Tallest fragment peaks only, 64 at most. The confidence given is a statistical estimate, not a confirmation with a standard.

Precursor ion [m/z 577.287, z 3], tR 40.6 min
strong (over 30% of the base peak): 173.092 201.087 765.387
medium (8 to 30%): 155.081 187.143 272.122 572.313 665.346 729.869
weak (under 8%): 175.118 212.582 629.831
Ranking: {"AEAEADAERITAQAQR": "fairly high, 90%"}
PTMs: none | Matched intensity: 85% | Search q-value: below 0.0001
Ion assignments: [(173.092, "a2+"), (201.087, "b2+"), (765.387, "y14++"), (729.869, "y13++"), (665.346, "y12++"), (272.122, "b3+"), (572.313, "y10++"), (629.831, "y11++"), (175.118, "y1+")]

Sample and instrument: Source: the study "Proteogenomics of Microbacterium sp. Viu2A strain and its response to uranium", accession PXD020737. The material is from Microbacterium sp. Experimental condition: strain: Viu2A. The protease here was trypsin. Acquired on Q Exactive HF.